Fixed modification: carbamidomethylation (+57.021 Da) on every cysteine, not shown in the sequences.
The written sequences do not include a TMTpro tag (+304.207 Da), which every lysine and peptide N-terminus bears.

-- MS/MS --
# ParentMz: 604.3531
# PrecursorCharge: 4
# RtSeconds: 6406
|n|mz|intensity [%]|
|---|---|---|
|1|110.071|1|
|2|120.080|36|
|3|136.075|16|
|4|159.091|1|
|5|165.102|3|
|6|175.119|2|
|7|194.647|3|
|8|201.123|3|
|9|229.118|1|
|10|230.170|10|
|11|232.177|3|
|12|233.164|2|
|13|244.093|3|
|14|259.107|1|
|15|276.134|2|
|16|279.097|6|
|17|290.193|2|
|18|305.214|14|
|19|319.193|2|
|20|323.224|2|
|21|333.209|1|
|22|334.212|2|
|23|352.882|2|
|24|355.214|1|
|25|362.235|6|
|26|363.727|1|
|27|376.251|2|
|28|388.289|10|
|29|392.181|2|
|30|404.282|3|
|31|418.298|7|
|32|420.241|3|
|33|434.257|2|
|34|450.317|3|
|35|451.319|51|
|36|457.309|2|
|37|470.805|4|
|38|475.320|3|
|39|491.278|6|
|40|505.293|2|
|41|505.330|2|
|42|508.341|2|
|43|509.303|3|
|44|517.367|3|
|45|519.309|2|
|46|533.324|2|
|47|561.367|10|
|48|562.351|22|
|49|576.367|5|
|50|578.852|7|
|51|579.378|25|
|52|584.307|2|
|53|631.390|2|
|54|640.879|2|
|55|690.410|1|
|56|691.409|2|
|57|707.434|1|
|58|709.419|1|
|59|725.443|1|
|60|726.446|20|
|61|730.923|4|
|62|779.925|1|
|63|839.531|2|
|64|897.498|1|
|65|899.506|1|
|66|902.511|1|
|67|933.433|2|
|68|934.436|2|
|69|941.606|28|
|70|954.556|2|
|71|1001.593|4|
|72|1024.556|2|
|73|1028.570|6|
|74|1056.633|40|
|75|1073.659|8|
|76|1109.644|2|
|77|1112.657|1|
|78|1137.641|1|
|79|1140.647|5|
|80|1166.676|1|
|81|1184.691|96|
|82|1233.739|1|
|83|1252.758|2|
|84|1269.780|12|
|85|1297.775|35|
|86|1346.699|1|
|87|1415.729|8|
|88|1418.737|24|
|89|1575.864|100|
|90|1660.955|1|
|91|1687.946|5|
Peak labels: [(451.32, "y1 +K"), (579.38, "y2 +Q"), (290.19, "y2++"), (726.45, "y3 +F"), (363.73, "y3++"), (839.53, "y4 +I"), (954.56, "y5 +D"), (362.24, "b1 +G"), (509.30, "b2 +F"), (941.61, "b3 +K"), (1056.63, "b4 +D"), (1184.69, "b5 +Q"), (1297.78, "b6 +I"), (730.92, "b7++ +Y"), (1575.86, "b8 +D"), (561.37, "y2-H2O"), (562.35, "y2-NH3"), (709.42, "y3-NH3"), (355.21, "y3-NH3++"), (1166.68, "b5-H2O"), (640.88, "b6-NH3++"), (779.93, "b8-NH3++"), (1269.78, "a6"), (201.12, "internal DI-CO"), (229.12, "internal DI"), (244.09, "internal DQ"), (276.13, "internal FQ"), (279.10, "internal YD"), (392.18, "internal IYD"), (120.08, "imm F"), (136.08, "imm Y"), (305.21, "whole tag")]
Top hit: GFKDQIYDIFQK (99%)
Chemical formula: C95[13C]21H179N19[15N]6O29 | Calculated monoisotopic mass: 2413.3827 Da | Precursor error: +0.2 ppm | Matched intensity: 74% | Backbone bonds with an ion: 11 of 11 | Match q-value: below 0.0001 | Measured neutral mass: 2413.383 Da

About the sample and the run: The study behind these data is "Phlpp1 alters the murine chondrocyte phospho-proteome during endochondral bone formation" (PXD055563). Species of origin: Mus musculus. Cell lysis in SDS/TEAB, S-trap trypsin digestion, TMTpro labelling, basic pH fractionation into 12 concatenated fractions; part analysed as total proteome, rest Fe-NTA phosphopeptide enriched; nanoLC C18 120 min gradient, Orbitrap Eclipse DDA. Recorded for this sample: material: chondrocytes; extract: total protein (unenriched); fraction: 06. Proteins were digested with trypsin.